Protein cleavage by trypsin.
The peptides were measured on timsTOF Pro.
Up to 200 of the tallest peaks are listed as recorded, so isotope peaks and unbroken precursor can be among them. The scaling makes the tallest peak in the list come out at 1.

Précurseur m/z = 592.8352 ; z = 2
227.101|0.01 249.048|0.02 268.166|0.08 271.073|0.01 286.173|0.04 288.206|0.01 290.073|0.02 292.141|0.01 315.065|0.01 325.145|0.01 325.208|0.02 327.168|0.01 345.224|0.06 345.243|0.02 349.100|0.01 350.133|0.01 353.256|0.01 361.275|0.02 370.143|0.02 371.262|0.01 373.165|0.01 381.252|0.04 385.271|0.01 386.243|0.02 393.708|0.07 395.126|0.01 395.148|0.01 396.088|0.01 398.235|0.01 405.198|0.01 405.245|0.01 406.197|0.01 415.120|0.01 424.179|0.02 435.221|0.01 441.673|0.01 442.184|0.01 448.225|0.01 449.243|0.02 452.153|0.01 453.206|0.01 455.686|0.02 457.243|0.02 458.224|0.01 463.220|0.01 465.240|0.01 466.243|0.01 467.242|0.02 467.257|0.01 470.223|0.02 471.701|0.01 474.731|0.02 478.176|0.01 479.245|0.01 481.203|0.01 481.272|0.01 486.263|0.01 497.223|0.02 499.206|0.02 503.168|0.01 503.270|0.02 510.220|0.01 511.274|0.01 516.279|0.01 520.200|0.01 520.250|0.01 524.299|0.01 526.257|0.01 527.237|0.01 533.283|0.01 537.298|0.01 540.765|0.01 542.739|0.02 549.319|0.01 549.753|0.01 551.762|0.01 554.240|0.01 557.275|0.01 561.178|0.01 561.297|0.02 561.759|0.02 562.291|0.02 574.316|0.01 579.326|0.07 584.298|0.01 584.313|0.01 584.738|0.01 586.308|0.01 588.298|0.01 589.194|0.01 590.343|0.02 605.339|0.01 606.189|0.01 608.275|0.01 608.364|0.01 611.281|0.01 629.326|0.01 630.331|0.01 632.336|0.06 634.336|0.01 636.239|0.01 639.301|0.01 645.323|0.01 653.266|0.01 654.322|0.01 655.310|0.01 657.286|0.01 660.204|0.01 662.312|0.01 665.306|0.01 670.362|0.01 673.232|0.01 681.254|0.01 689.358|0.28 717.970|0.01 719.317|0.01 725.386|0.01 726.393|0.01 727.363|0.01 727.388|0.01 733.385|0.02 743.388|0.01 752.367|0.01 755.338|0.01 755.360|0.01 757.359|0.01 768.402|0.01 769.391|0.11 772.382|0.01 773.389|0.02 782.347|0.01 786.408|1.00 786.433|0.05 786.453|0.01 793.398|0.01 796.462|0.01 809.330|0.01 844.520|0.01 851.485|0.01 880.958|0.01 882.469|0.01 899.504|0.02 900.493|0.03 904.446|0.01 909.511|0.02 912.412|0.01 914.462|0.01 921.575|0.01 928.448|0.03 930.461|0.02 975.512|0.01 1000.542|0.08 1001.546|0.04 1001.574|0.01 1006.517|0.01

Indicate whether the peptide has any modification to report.
No, there is none to report.

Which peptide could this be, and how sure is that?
{"ALTLPGATDGLR": "99%"}

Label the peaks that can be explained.
268.166 b3-H2O, 286.173 b3, 288.206 y2, 327.168 int PGAT, 345.224 y3, 381.252 b4-H2O, 393.708 y8^2+, 561.297 y5, 632.336 y6, 689.358 y7, 768.402 y8-H2O, 769.391 y8-NH3, 786.408 y8, 882.469 y9-NH3, 1000.542 y10, 1001.546 y10 isotope

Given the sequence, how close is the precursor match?
A theoretical m/z of 592.8353 puts the error at -0.2 ppm.

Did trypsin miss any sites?
No site was missed.

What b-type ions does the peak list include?
b3.